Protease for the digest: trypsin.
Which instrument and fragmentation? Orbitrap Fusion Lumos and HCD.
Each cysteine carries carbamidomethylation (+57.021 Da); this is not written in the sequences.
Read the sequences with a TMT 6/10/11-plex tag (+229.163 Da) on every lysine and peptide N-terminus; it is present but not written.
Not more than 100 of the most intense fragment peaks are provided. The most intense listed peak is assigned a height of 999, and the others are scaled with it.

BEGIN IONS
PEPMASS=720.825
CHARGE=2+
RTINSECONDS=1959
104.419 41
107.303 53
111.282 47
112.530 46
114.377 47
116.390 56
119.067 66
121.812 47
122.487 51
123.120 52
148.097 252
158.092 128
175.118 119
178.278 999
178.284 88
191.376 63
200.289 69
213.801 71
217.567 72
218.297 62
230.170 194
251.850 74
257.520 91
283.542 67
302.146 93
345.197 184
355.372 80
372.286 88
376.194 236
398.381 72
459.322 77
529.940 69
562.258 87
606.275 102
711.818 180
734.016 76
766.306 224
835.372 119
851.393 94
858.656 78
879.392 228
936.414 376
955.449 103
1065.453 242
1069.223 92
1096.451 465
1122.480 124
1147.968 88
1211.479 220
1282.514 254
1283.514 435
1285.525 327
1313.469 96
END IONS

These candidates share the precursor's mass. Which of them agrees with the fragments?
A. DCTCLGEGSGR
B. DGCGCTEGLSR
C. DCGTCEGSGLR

The answer is A. How many b and y ions match? 12 for A, 5 for B and 6 for C.

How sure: very strong, 99%
Fragment ions: 158.092 is y(1)-NH3; 175.118 is y(1); 230.170 is tag ion; 302.146 is y(3)-NH3; 345.197 is b(1); 376.194 is y(4); 562.258 is y(6); 606.275 is b(3); 711.818 is precursor-H2O^2+; 766.306 is b(4); 835.372 is y(8); 851.393 is a(5); 879.392 is b(5); 936.414 is b(6); 1065.453 is b(7); 1096.451 is y(10); 1122.480 is b(8)